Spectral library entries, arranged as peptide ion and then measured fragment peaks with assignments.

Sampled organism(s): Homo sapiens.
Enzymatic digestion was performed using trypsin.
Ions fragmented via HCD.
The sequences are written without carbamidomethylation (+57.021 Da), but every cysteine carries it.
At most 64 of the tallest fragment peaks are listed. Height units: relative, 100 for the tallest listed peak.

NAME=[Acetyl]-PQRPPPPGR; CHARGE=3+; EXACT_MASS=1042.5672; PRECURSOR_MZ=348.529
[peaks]
452.759,100 "y8 2+"
112.076,74 "a1"
329.193,54 "y3"
261.145,35 "b4 2+"
426.246,31 "y4"
620.351,23 "y6"
424.230,19 "b3"
388.730,19 "y7 2+"
444.247,17 "y8-NH3 2+"
295.674,16
232.039,14
212.619,14 "b3 2+"
410.215,14
309.672,14 "b5 2+"
342.854,13 "precursor-NH3 3+"
175.119,10 "y1"
250.050,10
268.142,10
285.167,9 "internal-QR"
310.680,8 "y6 2+"
523.300,8 "y5"
443.754,6
333.195,6
312.166,5 "y3-NH3"
247.148,5
521.283,5 "b4"
262.153,4 "y5 2+"
473.765,4
342.527,3 "precursor-H2O 3+"
407.203,3 "b3-NH3"
252.140,3 "b4-H2O 2+"
136.062,3
466.757,3
286.670,3
406.219,3 "b3-H2O"
252.631,3 "b4-NH3 2+"
232.140,2 "y2"
213.627,2 "y4 2+"
157.098,2
287.161,2
358.199,2 "b6 2+"
139.086,2
344.201,2
409.217,2 "y4-NH3"
112.088,2 "imm(R-NH3)"
203.614,2 "b3-H2O 2+"
435.240,2
240.133,2 "a2"
408.235,2 "y4-H2O"
319.799,2
730.401,2
304.096,2
238.143,2
465.251,1
366.212,1
278.155,1
188.013,1
282.156,1
382.220,1 "internal-QRP"
328.846,1
158.091,1 "y1-NH3"
172.018,1
270.147,1
300.667,1 "b5-H2O 2+"
Posterior probability: 99%

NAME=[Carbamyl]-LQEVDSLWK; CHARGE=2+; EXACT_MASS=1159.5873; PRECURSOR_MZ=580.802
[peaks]
333.192,100 "y2"
129.102,64 "a1"
648.335,59 "y5"
876.447,57 "y7"
533.308,40 "y4"
159.092,40 "imm(W)"
747.404,40 "y6"
242.150,36
157.097,30 "b1"
493.751,29 "y8-H2O 2+"
147.113,28 "y1"
810.400,25 "b7-H2O"
987.479,24 "y8-NH3"
131.118,24
285.156,23 "b2"
258.109,20 "internal-QE"
446.276,19 "y3"
316.166,15 "y2-NH3"
268.129,15 "b2-NH3"
858.436,13 "y7-H2O"
225.124,12
413.167,12
431.177,12 "internal-EVDS"
241.083,11
130.086,11 "y1-NH3"
414.198,11 "b3"
1014.486,11 "b8"
371.192,11
513.268,10 "b4"
298.140,10 "internal-DSL-H2O"
1004.505,10 "y8"
542.209,10
395.156,10
524.198,9
315.182,9 "y2-H2O"
302.134,9 "internal-VDS"
340.151,9
828.409,9 "b7"
316.150,9 "internal-DSL"
526.252,8
502.228,8 "internal-DSLW"
230.113,8 "internal-QE-CO"
284.124,7 "internal-VDS-H2O"
215.103,7 "internal-VD"
174.124,7
298.156,7
288.171,7
630.325,7 "y5-H2O"
697.317,7 "b6-H2O"
516.268,6
397.172,6 "b3-NH3"
455.177,6
654.309,6
986.491,6 "y8-H2O"
636.298,6
203.067,6 "internal-DS"
214.119,6
637.283,6
454.192,6
541.228,6
357.178,5 "internal-QEV"
195.076,5
201.123,5 "internal-SL"
240.099,5 "internal-QE-H2O"
Posterior probability: 99%

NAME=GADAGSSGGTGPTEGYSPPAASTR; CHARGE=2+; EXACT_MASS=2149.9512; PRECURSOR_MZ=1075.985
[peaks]
699.379,100 "y7"
1032.566,97
1006.495,46 "y10"
989.560,41
786.412,39 "y8"
1390.661,34 "y14"
1333.638,30 "y13"
1058.544,29
1605.747,23 "y17"
1548.726,18 "y16"
1692.778,17 "y18"
244.092,16 "b3"
434.236,15 "y4"
602.325,15 "y6"
1015.540,15
1135.541,14 "y11"
1491.705,13 "y15"
363.198,12 "y3"
682.354,9 "y7-NH3"
949.478,9 "y9"
301.150,8
1372.652,6 "y14-H2O"
1236.584,6 "y12"
175.119,6 "y1"
479.211,6
372.152,6 "b5"
370.137,6
313.114,5
276.166,5 "y2"
1837.853,5 "y20 isotope"
384.150,5
272.171,5
441.172,5 "b6-H2O"
285.120,5
1587.734,4 "y17-H2O"
385.172,4 "internal-GPTE"
528.207,4 "b7-H2O"
342.141,4
1836.835,4 "y20"
315.130,4 "b4"
478.208,4
1315.636,4 "y13-H2O"
1486.966,4
505.273,4 "y5"
384.224,4
474.231,4
582.255,4
244.166,3
695.341,3
1779.812,3 "y19"
299.135,3
365.168,3
343.124,3
1434.601,3
1014.529,3
1202.640,3
582.214,3
658.325,3
953.908,3
411.160,3
301.113,3
541.453,3
402.930,3
171.076,3
Posterior probability: 99%

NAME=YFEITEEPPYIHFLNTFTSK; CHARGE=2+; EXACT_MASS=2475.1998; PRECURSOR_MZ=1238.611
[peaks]
1564.816,100 "y13"
440.181,60 "b3"
782.911,39 "y13 2+"
311.139,33 "b2"
283.144,25 "a2"
1094.562,23 "y9"
912.395,19 "b7"
553.265,15 "b4"
765.341,14 "b6-H2O"
1467.762,13 "y12"
957.502,13 "y8"
136.075,12 "imm(Y)"
652.259,12
1230.103,11 "precursor-NH3 2+"
894.384,11 "b7-H2O"
277.118,11 "internal-FE"
1693.860,11 "y14"
810.433,10 "y7"
1924.945,10
1184.646,10
799.311,10
473.227,10 "internal-EITE"
335.192,10 "y3"
654.316,9 "b5"
360.140,9 "internal-TEE"
697.352,9 "y6"
120.081,8 "imm(F)"
523.211,8
1188.152,8
1547.802,8 "y13-NH3"
215.139,8 "internal-IT"
1207.641,8 "y10"
962.479,8 "y16 2+"
1923.964,7 "y16"
234.145,7 "y2"
636.305,7 "b5-H2O"
525.273,7 "a4"
390.203,7 "internal-FEI"
1083.545,7 "y18 2+"
326.171,7
1229.612,6 "precursor-H2O 2+"
1019.023,6 "y17 2+"
583.312,6 "y5"
781.299,6
1822.892,6 "y15"
784.387,6
541.227,6
482.262,6 "y4"
1231.091,5
737.422,5
1096.554,5
1546.806,5 "y13-H2O"
524.202,5
288.119,5
747.317,5
670.262,5
471.262,5 "internal-PPYI"
1675.845,5 "y14-H2O"
231.097,5 "internal-TE"
1184.144,5
602.267,5
204.087,5
608.317,4 "internal-PPYIH"
637.294,4
Posterior probability: 99%

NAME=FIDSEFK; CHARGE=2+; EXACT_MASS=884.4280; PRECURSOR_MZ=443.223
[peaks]
120.082,100 "imm(F)"
233.166,65 "a2"
625.287,54 "y5"
294.183,41 "y2"
314.100,20 "internal-DSE-H2O"
510.259,20 "y4"
129.103,14 "y1-H2O"
332.111,13 "internal-DSE"
738.371,12 "y6"
147.114,12 "y1"
276.172,7 "y2-H2O"
130.087,6 "y1-NH3"
405.215,6 "y3-H2O"
607.276,6 "y5-H2O"
185.057,4 "internal-DS-H2O"
608.263,4 "y5-NH3"
261.161,4 "b2"
203.067,4 "internal-DS"
157.135,4
199.073,3 "internal-SE-H2O"
685.391,3
574.359,3
217.083,3 "internal-SE"
423.226,2 "y3"
479.181,2 "internal-DSEF"
277.120,2 "internal-EF"
404.254,2
231.150,2
461.170,2
175.072,2 "internal-DS-CO"
173.129,2
229.119,1 "internal-ID"
277.156,1 "y2-NH3"
492.247,1 "y4-H2O"
376.189,1 "b3"
130.051,1
364.153,1 "internal-SEF"
197.130,1
231.115,1
201.125,1 "internal-ID-CO"
249.125,1 "internal-EF-CO"
427.184,1
686.357,1
286.105,1
218.151,1
684.349,1
702.419,1
296.090,1
175.120,1
Posterior probability: 99%